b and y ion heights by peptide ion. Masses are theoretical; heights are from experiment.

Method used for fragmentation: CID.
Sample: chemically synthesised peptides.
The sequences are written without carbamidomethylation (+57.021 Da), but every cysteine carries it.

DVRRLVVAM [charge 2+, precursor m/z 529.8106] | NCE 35
Masse 150.058 Int. 1 y1
Masse 215.103 Int. 1 b2
Masse 221.095 Int. 2 y2
Masse 264.156 Int. 1 b4^2
Masse 320.164 Int. 1 y3
Masse 320.698 Int. 1 b5^2
Masse 370.232 Int. 3 b6^2
Masse 371.204 Int. 1 b3
Masse 419.767 Int. 3 b7^2
Masse 422.763 Int. 2 y7^2
Masse 455.285 Int. 5 b8^2
Masse 472.297 Int. 100 y8^2
Masse 532.316 Int. 1 y5
Masse 640.389 Int. 1 b5
Masse 688.417 Int. 1 y6
Masse 739.457 Int. 1 b6
Masse 838.526 Int. 1 b7
Masse 844.519 Int. 1 y7
Masse 909.563 Int. 1 b8

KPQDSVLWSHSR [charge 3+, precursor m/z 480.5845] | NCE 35
Masse 175.119 Int. 4 y1
Masse 200.109 Int. 7 y3^2
Masse 226.155 Int. 6 b2
Masse 235.124 Int. 2 b4^2
Masse 243.625 Int. 13 y4^2
Masse 262.151 Int. 13 y2
Masse 278.640 Int. 1 b5^2
Masse 328.174 Int. 17 b6^2
Masse 336.664 Int. 36 y5^2
Masse 354.214 Int. 1 b3
Masse 384.716 Int. 5 b7^2
Masse 393.206 Int. 21 y6^2
Masse 399.210 Int. 33 y3
Masse 442.741 Int. 1 y7^2
Masse 469.241 Int. 19 b4
Masse 477.756 Int. 1 b8^2
Masse 486.242 Int. 50 y4
Masse 486.257 Int. 50 y8^2
Masse 521.272 Int. 3 b9^2
Masse 543.770 Int. 3 y9^2
Masse 556.273 Int. 7 b5
Masse 589.801 Int. 6 b10^2
Masse 607.799 Int. 5 y10^2
Masse 633.317 Int. 2 b11^2
Masse 655.341 Int. 63 b6
Masse 656.326 Int. 100 y11^2
Masse 672.321 Int. 76 y5
Masse 768.425 Int. 58 b7
Masse 785.405 Int. 11 y6
Masse 884.474 Int. 1 y7
Masse 954.504 Int. 5 b8
Masse 971.506 Int. 2 y8
Masse 1041.536 Int. 2 b9
Masse 1086.533 Int. 1 y9

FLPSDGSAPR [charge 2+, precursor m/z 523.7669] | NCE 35
Masse 175.119 Int. 1 y1
Masse 244.135 Int. 1 y5^2
Masse 261.160 Int. 10 b2
Masse 272.172 Int. 1 y2
Masse 343.209 Int. 1 y3
Masse 345.164 Int. 1 y7^2
Masse 358.213 Int. 1 b3
Masse 393.691 Int. 100 y8^2
Masse 430.241 Int. 1 y4
Masse 445.245 Int. 1 b4
Masse 450.233 Int. 1 y9^2
Masse 487.262 Int. 2 y5
Masse 560.271 Int. 1 b5
Masse 602.289 Int. 1 y6
Masse 617.293 Int. 1 b6
Masse 689.321 Int. 1 y7
Masse 704.325 Int. 1 b7
Masse 775.362 Int. 1 b8
Masse 786.374 Int. 37 y8
Masse 872.415 Int. 1 b9
Masse 899.458 Int. 1 y9

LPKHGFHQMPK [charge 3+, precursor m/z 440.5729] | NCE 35
Masse 147.113 Int. 1 y1
Masse 170.123 Int. 1 b3^2
Masse 188.107 Int. 1 y3^2
Masse 211.144 Int. 2 b2
Masse 244.166 Int. 4 y2
Masse 252.136 Int. 1 y4^2
Masse 267.163 Int. 1 b5^2
Masse 320.665 Int. 7 y5^2
Masse 339.239 Int. 3 b3
Masse 340.698 Int. 1 b6^2
Masse 375.206 Int. 2 y3
Masse 394.200 Int. 1 y6^2
Masse 409.227 Int. 4 b7^2
Masse 422.710 Int. 8 y7^2
Masse 473.256 Int. 4 b8^2
Masse 476.298 Int. 1 b4
Masse 491.240 Int. 29 y8^2
Masse 503.265 Int. 3 y4
Masse 533.319 Int. 1 b5
Masse 538.777 Int. 16 b9^2
Masse 555.287 Int. 20 y9^2
Masse 587.303 Int. 9 b10^2
Masse 603.814 Int. 100 y10^2
Masse 640.324 Int. 3 y5
Masse 680.388 Int. 1 b6
Masse 787.392 Int. 1 y6
Masse 817.447 Int. 1 b7
Masse 844.413 Int. 2 y7
Masse 945.505 Int. 1 b8
Masse 981.472 Int. 3 y8
Masse 1076.546 Int. 1 b9